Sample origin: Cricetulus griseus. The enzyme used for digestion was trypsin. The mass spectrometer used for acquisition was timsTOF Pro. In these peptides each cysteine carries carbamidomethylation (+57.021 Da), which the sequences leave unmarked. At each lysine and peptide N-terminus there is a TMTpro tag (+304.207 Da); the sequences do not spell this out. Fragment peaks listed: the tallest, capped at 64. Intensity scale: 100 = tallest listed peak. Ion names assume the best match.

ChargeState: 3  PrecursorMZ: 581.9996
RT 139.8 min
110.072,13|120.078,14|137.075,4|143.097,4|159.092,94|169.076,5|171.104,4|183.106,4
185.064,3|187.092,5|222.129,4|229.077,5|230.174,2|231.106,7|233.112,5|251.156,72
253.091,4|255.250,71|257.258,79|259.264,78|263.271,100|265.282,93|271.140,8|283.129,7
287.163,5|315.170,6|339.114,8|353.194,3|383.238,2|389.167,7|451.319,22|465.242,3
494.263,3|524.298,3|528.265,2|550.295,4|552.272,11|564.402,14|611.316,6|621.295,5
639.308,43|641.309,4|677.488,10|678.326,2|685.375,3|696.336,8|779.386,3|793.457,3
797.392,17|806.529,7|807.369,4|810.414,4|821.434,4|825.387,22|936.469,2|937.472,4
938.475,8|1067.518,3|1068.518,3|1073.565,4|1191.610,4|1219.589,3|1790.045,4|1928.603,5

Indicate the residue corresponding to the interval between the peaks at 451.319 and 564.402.
For a gap of 113.083, the match is leucine or isoleucine (L/I), with residue mass 113.084.

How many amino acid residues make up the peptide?
9 residues long.

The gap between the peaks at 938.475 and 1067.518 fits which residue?
The observed gap, 129.043, agrees with the residue mass of glutamate (E), 129.043.

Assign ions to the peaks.
| m/z | ion |
|---|---|
| 451.319 | y1 |
| 564.402 | y2 |
| 677.488 | y3 |
| 806.529 | y4 |
| 465.242 | b1 |
| 552.272 | b2 |
| 639.308 | b3 |
| 825.387 | b4 |
| 938.475 | b5 |
| 1067.518 | b6 |
| 621.295 | b3-18 |
| 807.369 | b4-18 |
| 611.316 | a3 |
| 797.392 | a4 |
| 159.092 | imm W |
| 1068.518 | b6 M+1 |

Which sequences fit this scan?
1. CSSWIELIK [firm]